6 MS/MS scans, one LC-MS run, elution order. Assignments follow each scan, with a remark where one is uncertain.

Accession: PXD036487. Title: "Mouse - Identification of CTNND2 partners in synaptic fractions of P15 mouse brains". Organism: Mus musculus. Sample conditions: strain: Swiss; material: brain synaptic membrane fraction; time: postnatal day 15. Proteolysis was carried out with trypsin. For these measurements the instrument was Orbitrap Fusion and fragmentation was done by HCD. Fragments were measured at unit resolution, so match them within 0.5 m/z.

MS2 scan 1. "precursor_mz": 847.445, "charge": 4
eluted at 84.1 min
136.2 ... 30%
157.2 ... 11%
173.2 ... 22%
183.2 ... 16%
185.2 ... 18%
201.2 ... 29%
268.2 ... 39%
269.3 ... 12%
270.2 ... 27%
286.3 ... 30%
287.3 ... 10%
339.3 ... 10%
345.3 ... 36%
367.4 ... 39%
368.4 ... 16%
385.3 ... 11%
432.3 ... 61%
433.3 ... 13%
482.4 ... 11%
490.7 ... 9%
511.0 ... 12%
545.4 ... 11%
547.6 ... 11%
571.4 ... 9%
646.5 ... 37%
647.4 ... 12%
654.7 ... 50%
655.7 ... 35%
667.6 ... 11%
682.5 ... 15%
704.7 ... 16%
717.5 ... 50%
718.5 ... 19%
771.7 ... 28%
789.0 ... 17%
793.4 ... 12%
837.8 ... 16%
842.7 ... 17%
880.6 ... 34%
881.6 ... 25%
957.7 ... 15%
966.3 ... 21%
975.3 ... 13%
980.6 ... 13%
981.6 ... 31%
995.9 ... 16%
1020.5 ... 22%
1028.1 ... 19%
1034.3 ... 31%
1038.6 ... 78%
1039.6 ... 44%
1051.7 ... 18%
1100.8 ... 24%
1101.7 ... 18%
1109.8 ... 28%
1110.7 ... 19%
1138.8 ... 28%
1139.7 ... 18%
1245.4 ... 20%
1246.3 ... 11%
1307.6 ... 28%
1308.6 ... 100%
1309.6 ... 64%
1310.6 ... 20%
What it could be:
- VTSPPTVQSTISSSPIHQLSSTIGTYATLSPTK, firm, 99%
Chemical formula: C148H244N38O52
Bond coverage: 14 of 32
Source protein: Catenin delta-2 (Ctnnd2, O35927)
Organism: Mus musculus
Matched peaks:
136.2 ... 30% <imm Y>
157.2 ... 11% <?>
173.2 ... 22% <a2+ or y3++>
183.2 ... 16% <b2-H2O+>
185.2 ... 18% <?>
201.2 ... 29% <b2+>
268.2 ... 39% <?>
269.3 ... 12% <?>
270.2 ... 27% <b3-H2O+>
286.3 ... 30% <?>
287.3 ... 10% <?>
339.3 ... 10% <?>
345.3 ... 36% <y3+>
367.4 ... 39% <b4-H2O+>
368.4 ... 16% <?>
385.3 ... 11% <b4+>
432.3 ... 61% <y4+>
433.3 ... 13% <y4+ 13C>
482.4 ... 11% <?>
490.7 ... 9% <?>
511.0 ... 12% <?>
545.4 ... 11% <y5+>
547.6 ... 11% <?>
571.4 ... 9% <?>
646.5 ... 37% <y6+>
647.4 ... 12% <y6+ 13C>
654.7 ... 50% <?>
655.7 ... 35% <?>
667.6 ... 11% <?>
682.5 ... 15% <b7+>
704.7 ... 16% <?>
717.5 ... 50% <y7+>
718.5 ... 19% <y7+ 13C>
771.7 ... 28% <?>
789.0 ... 17% <?>
793.4 ... 12% <b8-NH3+>
837.8 ... 16% <?>
842.7 ... 17% <?>
880.6 ... 34% <y8+>
881.6 ... 25% <?>
957.7 ... 15% <?>
966.3 ... 21% <?>
975.3 ... 13% <?>
980.6 ... 13% <?>
981.6 ... 31% <y9+>
995.9 ... 16% <?>
1020.5 ... 22% <?>
1028.1 ... 19% <?>
1034.3 ... 31% <y30+++>
1038.6 ... 78% <y10+>
1039.6 ... 44% <y10+ 13C>
1051.7 ... 18% <y20++>
1100.8 ... 24% <?>
1101.7 ... 18% <?>
1109.8 ... 28% <b22-H2O++>
1110.7 ... 19% <?>
1138.8 ... 28% <y22++>
1139.7 ... 18% <?>
1245.4 ... 20% <?>
1246.3 ... 11% <?>
1307.6 ... 28% <?>
1308.6 ... 100% <?>
1309.6 ... 64% <?>
1310.6 ... 20% <?>

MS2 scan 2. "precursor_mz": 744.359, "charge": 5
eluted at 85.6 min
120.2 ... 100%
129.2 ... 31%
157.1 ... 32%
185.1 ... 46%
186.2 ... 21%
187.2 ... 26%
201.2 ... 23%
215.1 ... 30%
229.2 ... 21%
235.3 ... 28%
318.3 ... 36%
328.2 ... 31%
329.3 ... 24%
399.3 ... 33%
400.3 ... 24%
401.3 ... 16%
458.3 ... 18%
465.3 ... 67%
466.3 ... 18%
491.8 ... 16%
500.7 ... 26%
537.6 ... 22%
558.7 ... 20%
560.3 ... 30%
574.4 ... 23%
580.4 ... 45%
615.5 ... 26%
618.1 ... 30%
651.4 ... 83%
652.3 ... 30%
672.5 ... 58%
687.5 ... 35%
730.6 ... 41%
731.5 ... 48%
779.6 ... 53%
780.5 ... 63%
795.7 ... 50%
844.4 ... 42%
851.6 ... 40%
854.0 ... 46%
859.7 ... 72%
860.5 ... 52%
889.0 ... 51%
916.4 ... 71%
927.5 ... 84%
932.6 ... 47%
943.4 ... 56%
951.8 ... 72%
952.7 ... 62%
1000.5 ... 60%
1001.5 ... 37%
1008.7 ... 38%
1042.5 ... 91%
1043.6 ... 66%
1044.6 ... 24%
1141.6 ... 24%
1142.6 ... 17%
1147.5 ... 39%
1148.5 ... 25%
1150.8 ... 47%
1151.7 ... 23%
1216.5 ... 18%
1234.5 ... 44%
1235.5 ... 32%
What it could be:
- TPTHEMFVGFSPSPVAQPHSSAGLNVDFESVFGNK, good, 90%
Chemical formula: C167H245N43O52S
Bond coverage: 13 of 34
Source protein: Phosphatidylinositol-binding clathrin assembly protein (Picalm, Q7M6Y3)
Organism: Mus musculus
Matched peaks:
120.2 ... 100% <imm F>
129.2 ... 31% <?>
157.1 ... 32% <?>
185.1 ... 46% <?>
186.2 ... 21% <?>
187.2 ... 26% <?>
201.2 ... 23% <?>
215.1 ... 30% <?>
229.2 ... 21% <?>
235.3 ... 28% <?>
318.3 ... 36% <y3+>
328.2 ... 31% <?>
329.3 ... 24% <?>
399.3 ... 33% <?>
400.3 ... 24% <?>
401.3 ... 16% <?>
458.3 ... 18% <?>
465.3 ... 67% <y4+>
466.3 ... 18% <y4+ 13C>
491.8 ... 16% <?>
500.7 ... 26% <b9++>
537.6 ... 22% <?>
558.7 ... 20% <?>
560.3 ... 30% <?>
574.4 ... 23% <b10++>
580.4 ... 45% <?>
615.5 ... 26% <?>
618.1 ... 30% <b11++>
651.4 ... 83% <y6+>
652.3 ... 30% <y6+ 13C>
672.5 ... 58% <?>
687.5 ... 35% <?>
730.6 ... 41% <?>
731.5 ... 48% <?>
779.6 ... 53% <?>
780.5 ... 63% <y7+>
795.7 ... 50% <?>
844.4 ... 42% <b7+>
851.6 ... 40% <?>
854.0 ... 46% <?>
859.7 ... 72% <?>
860.5 ... 52% <?>
889.0 ... 51% <?>
916.4 ... 71% <?>
927.5 ... 84% <y8+>
932.6 ... 47% <?>
943.4 ... 56% <b8+>
951.8 ... 72% <?>
952.7 ... 62% <?>
1000.5 ... 60% <b9+>
1001.5 ... 37% <b9+ 13C>
1008.7 ... 38% <?>
1042.5 ... 91% <y9+>
1043.6 ... 66% <y9+ 13C>
1044.6 ... 24% <?>
1141.6 ... 24% <y10+>
1142.6 ... 17% <y10+ 13C>
1147.5 ... 39% <b10+ or b22++>
1148.5 ... 25% <?>
1150.8 ... 47% <y22++>
1151.7 ... 23% <?>
1216.5 ... 18% <b11-H2O+>
1234.5 ... 44% <b11+>
1235.5 ... 32% <b11+ 13C>

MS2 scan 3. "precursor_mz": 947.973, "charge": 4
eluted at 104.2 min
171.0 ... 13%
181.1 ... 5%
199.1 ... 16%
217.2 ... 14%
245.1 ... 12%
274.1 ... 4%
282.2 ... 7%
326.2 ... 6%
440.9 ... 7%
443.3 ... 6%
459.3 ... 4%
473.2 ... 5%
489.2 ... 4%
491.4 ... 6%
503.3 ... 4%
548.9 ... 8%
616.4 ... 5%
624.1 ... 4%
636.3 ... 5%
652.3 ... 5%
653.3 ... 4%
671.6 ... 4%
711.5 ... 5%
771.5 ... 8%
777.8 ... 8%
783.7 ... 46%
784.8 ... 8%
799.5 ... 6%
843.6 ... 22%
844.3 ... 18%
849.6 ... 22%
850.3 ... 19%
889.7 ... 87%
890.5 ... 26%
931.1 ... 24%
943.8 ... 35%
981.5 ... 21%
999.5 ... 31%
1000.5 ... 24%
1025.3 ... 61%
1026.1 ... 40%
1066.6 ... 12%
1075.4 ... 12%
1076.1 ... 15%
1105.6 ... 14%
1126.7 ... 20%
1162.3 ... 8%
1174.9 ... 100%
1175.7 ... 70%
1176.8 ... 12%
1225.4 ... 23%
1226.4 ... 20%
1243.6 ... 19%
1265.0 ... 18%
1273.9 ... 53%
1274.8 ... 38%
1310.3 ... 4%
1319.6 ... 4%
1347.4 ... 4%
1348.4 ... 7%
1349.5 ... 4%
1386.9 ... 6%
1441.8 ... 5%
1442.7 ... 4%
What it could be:
- FPLDYYSIPFPTPTTPLTGRDGSLASNPYSGDLTK, good, 90%
Chemical formula: C174H258N40O55
Bond coverage: 13 of 34
Matched peaks:
171.0 ... 13% <?>
181.1 ... 5% <y3++>
199.1 ... 16% <?>
217.2 ... 14% <a2+>
245.1 ... 12% <b2+>
274.1 ... 4% <?>
282.2 ... 7% <?>
326.2 ... 6% <?>
440.9 ... 7% <y8++>
443.3 ... 6% <?>
459.3 ... 4% <y4-NH3+>
473.2 ... 5% <b4+>
489.2 ... 4% <?>
491.4 ... 6% <?>
503.3 ... 4% <?>
548.9 ... 8% <?>
616.4 ... 5% <?>
624.1 ... 4% <?>
636.3 ... 5% <b5+>
652.3 ... 5% <?>
653.3 ... 4% <?>
671.6 ... 4% <?>
711.5 ... 5% <?>
771.5 ... 8% <a6+>
777.8 ... 8% <?>
783.7 ... 46% <y23+++ or y7+>
784.8 ... 8% <?>
799.5 ... 6% <b6+>
843.6 ... 22% <y25-H2O+++>
844.3 ... 18% <?>
849.6 ... 22% <y25+++>
850.3 ... 19% <?>
889.7 ... 87% <?>
890.5 ... 26% <?>
931.1 ... 24% <y27+++>
943.8 ... 35% <prec-H2O++++>
981.5 ... 21% <b8-H2O+>
999.5 ... 31% <b8+>
1000.5 ... 24% <b8+ 13C>
1025.3 ... 61% <y20++>
1026.1 ... 40% <?>
1066.6 ... 12% <y21-H2O++>
1075.4 ... 12% <y21++>
1076.1 ... 15% <?>
1105.6 ... 14% <?>
1126.7 ... 20% <?>
1162.3 ... 8% <?>
1174.9 ... 100% <y23++>
1175.7 ... 70% <?>
1176.8 ... 12% <?>
1225.4 ... 23% <y24++>
1226.4 ... 20% <?>
1243.6 ... 19% <b10+>
1265.0 ... 18% <y25-H2O++ or y25-NH3++>
1273.9 ... 53% <y25++>
1274.8 ... 38% <?>
1310.3 ... 4% <b24-H2O++>
1319.6 ... 4% <?>
1347.4 ... 4% <y26++>
1348.4 ... 7% <?>
1349.5 ... 4% <?>
1386.9 ... 6% <y27-H2O++>
1441.8 ... 5% <b12+>
1442.7 ... 4% <b12+ 13C>

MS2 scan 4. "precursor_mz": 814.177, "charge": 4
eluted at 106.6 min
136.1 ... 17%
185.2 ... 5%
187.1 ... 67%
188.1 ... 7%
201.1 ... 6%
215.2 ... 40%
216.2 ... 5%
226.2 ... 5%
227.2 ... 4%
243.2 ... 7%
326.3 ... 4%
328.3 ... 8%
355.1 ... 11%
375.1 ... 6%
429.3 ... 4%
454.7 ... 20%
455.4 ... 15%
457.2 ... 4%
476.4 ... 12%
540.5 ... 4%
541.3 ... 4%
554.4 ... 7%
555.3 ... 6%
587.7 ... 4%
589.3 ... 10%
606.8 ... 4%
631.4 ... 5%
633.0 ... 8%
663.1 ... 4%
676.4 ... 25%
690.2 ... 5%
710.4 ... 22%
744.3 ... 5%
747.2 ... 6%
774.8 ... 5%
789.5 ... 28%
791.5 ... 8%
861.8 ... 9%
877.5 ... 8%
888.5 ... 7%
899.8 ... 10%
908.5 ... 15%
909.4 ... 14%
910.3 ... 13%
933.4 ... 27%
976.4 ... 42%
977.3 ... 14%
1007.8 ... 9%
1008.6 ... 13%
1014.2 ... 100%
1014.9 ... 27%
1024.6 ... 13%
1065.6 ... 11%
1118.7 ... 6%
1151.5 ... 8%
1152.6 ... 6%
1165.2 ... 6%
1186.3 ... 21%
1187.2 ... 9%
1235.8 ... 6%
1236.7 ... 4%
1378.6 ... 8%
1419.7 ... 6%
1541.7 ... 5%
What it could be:
- TLLETLLVHSLDTPLDIDIAGDPEYERSK, firm, 99%
Chemical formula: C144H233N35O50
Bond coverage: 12 of 28
Source protein: Protocadherin 1 (Pcdh1, F7BJK1)
Organism: Mus musculus
Matched peaks:
136.1 ... 17% <imm Y>
185.2 ... 5% <?>
187.1 ... 67% <a2+>
188.1 ... 7% <?>
201.1 ... 6% <?>
215.2 ... 40% <b2+>
216.2 ... 5% <?>
226.2 ... 5% <?>
227.2 ... 4% <?>
243.2 ... 7% <?>
326.3 ... 4% <?>
328.3 ... 8% <b3+>
355.1 ... 11% <?>
375.1 ... 6% <?>
429.3 ... 4% <a4+>
454.7 ... 20% <y7++>
455.4 ... 15% <?>
457.2 ... 4% <b4+>
476.4 ... 12% <?>
540.5 ... 4% <?>
541.3 ... 4% <?>
554.4 ... 7% <b10++>
555.3 ... 6% <?>
587.7 ... 4% <?>
589.3 ... 10% <?>
606.8 ... 4% <y16+++>
631.4 ... 5% <?>
633.0 ... 8% <y11++>
663.1 ... 4% <?>
676.4 ... 25% <?>
690.2 ... 5% <?>
710.4 ... 22% <?>
744.3 ... 5% <?>
747.2 ... 6% <?>
774.8 ... 5% <?>
789.5 ... 28% <?>
791.5 ... 8% <?>
861.8 ... 9% <y23+++>
877.5 ... 8% <?>
888.5 ... 7% <?>
899.8 ... 10% <y24+++>
908.5 ... 15% <y7+>
909.4 ... 14% <?>
910.3 ... 13% <?>
933.4 ... 27% <y25+++>
976.4 ... 42% <y26+++>
977.3 ... 14% <?>
1007.8 ... 9% <?>
1008.6 ... 13% <?>
1014.2 ... 100% <y27+++>
1014.9 ... 27% <?>
1024.6 ... 13% <?>
1065.6 ... 11% <?>
1118.7 ... 6% <?>
1151.5 ... 8% <y10+>
1152.6 ... 6% <y10+ 13C>
1165.2 ... 6% <?>
1186.3 ... 21% <y21++>
1187.2 ... 9% <?>
1235.8 ... 6% <y22++>
1236.7 ... 4% <?>
1378.6 ... 8% <?>
1419.7 ... 6% <?>
1541.7 ... 5% <?>

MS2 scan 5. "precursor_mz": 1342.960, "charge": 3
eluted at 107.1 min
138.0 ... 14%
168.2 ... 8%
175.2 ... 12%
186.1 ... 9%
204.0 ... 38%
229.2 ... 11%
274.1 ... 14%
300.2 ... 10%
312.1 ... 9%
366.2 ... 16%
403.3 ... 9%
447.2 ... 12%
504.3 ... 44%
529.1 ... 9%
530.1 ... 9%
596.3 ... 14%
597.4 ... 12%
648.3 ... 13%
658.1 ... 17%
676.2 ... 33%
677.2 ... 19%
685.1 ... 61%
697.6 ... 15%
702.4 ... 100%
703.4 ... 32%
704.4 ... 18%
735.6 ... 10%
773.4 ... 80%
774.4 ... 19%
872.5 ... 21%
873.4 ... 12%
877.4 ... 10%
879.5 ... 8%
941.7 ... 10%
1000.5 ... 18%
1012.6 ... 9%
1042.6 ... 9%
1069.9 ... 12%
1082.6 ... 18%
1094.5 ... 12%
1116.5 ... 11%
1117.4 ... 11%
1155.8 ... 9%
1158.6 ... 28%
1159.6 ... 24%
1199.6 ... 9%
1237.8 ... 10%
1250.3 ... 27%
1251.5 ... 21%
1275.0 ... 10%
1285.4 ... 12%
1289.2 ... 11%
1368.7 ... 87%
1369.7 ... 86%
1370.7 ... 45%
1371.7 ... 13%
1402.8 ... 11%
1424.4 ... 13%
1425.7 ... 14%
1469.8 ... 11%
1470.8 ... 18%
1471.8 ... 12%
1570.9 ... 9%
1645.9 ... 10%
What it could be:
- WLFTGAPSSM[Oxidation]GVSSPSDMGVDMEATTPLGTQVAPTPTMR, fair, 80%
- WLFTGAPSSMGVSSPSDMGVDM[Oxidation]EATTPLGTQVAPTPTMR, speculative, 5%
The peaks do not settle the modification site.
Source protein: Neurocan core protein (Ncan, P55066)
Organism: Mus musculus
Matched peaks for the leading candidate:
138.0 ... 14% <?>
168.2 ... 8% <?>
175.2 ... 12% <y1+>
186.1 ... 9% <?>
204.0 ... 38% <y3++>
229.2 ... 11% <?>
274.1 ... 14% <?>
300.2 ... 10% <b2+>
312.1 ... 9% <?>
366.2 ... 16% <?>
403.3 ... 9% <?>
447.2 ... 12% <b3+>
504.3 ... 44% <y4+>
529.1 ... 9% <?>
530.1 ... 9% <?>
596.3 ... 14% <?>
597.4 ... 12% <?>
648.3 ... 13% <a6+>
658.1 ... 17% <?>
676.2 ... 33% <b6+>
677.2 ... 19% <b6+ 13C>
685.1 ... 61% <y13++>
697.6 ... 15% <?>
702.4 ... 100% <y6+>
703.4 ... 32% <y6+ 13C>
704.4 ... 18% <?>
735.6 ... 10% <y14++>
773.4 ... 80% <y7+ or b7+>
774.4 ... 19% <?>
872.5 ... 21% <y8+>
873.4 ... 12% <y8+ 13C>
877.4 ... 10% <?>
879.5 ... 8% <?>
941.7 ... 10% <?>
1000.5 ... 18% <y9+>
1012.6 ... 9% <?>
1042.6 ... 9% <?>
1069.9 ... 12% <?>
1082.6 ... 18% <?>
1094.5 ... 12% <b10+>
1116.5 ... 11% <?>
1117.4 ... 11% <?>
1155.8 ... 9% <?>
1158.6 ... 28% <y11+>
1159.6 ... 24% <y11+ 13C>
1199.6 ... 9% <?>
1237.8 ... 10% <?>
1250.3 ... 27% <?>
1251.5 ... 21% <?>
1275.0 ... 10% <?>
1285.4 ... 12% <?>
1289.2 ... 11% <?>
1368.7 ... 87% <y13+>
1369.7 ... 86% <y13+ 13C>
1370.7 ... 45% <?>
1371.7 ... 13% <?>
1402.8 ... 11% <?>
1424.4 ... 13% <?>
1425.7 ... 14% <?>
1469.8 ... 11% <y14+>
1470.8 ... 18% <?>
1471.8 ... 12% <?>
1570.9 ... 9% <y15+>
1645.9 ... 10% <?>

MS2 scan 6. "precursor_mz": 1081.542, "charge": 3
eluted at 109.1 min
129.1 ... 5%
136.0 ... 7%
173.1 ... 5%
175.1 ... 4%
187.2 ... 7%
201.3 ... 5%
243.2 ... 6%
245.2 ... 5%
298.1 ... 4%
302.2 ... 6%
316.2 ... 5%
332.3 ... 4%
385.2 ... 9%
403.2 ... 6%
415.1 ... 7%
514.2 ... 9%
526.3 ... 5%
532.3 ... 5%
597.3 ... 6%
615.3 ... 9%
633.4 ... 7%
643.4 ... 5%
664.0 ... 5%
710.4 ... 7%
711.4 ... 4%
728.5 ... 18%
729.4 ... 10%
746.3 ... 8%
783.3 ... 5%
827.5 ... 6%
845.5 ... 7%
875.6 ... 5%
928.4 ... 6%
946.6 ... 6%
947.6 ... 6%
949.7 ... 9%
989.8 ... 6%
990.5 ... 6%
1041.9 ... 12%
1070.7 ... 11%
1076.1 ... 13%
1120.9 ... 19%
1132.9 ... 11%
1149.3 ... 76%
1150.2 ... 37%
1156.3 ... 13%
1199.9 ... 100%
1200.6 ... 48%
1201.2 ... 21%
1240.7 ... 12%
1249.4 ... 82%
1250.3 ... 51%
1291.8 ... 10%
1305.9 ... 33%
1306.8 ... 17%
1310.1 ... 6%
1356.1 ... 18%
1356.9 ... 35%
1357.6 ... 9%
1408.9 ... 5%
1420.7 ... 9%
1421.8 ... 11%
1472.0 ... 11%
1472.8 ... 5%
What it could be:
- SDVTETLVTGTQLSQLIEGLDRGTEYNFR, good, 90%
Chemical formula: C139H224N38O51
Bond coverage: 10 of 28
Source protein: Neogenin (Neo1, P97798)
Organism: Mus musculus
Matched peaks:
129.1 ... 5% <?>
136.0 ... 7% <imm Y>
173.1 ... 5% <?>
175.1 ... 4% <?>
187.2 ... 7% <?>
201.3 ... 5% <?>
243.2 ... 6% <?>
245.2 ... 5% <?>
298.1 ... 4% <?>
302.2 ... 6% <b3+>
316.2 ... 5% <?>
332.3 ... 4% <?>
385.2 ... 9% <b4-H2O+>
403.2 ... 6% <b4+>
415.1 ... 7% <y6++>
514.2 ... 9% <b5-H2O+>
526.3 ... 5% <?>
532.3 ... 5% <b5+>
597.3 ... 6% <?>
615.3 ... 9% <b6-H2O+>
633.4 ... 7% <b6+>
643.4 ... 5% <?>
664.0 ... 5% <?>
710.4 ... 7% <y5-H2O+>
711.4 ... 4% <?>
728.5 ... 18% <y5+>
729.4 ... 10% <y5+ 13C>
746.3 ... 8% <b7+>
783.3 ... 5% <?>
827.5 ... 6% <?>
845.5 ... 7% <b8+>
875.6 ... 5% <?>
928.4 ... 6% <b9-H2O+>
946.6 ... 6% <b9+>
947.6 ... 6% <?>
949.7 ... 9% <y16++ or b18-H2O++>
989.8 ... 6% <?>
990.5 ... 6% <?>
1041.9 ... 12% <?>
1070.7 ... 11% <?>
1076.1 ... 13% <?>
1120.9 ... 19% <y19++>
1132.9 ... 11% <?>
1149.3 ... 76% <y20++>
1150.2 ... 37% <?>
1156.3 ... 13% <?>
1199.9 ... 100% <y21++>
1200.6 ... 48% <?>
1201.2 ... 21% <?>
1240.7 ... 12% <?>
1249.4 ... 82% <y22++>
1250.3 ... 51% <?>
1291.8 ... 10% <?>
1305.9 ... 33% <y23++>
1306.8 ... 17% <?>
1310.1 ... 6% <?>
1356.1 ... 18% <y24++>
1356.9 ... 35% <?>
1357.6 ... 9% <?>
1408.9 ... 5% <?>
1420.7 ... 9% <y25++>
1421.8 ... 11% <?>
1472.0 ... 11% <?>
1472.8 ... 5% <?>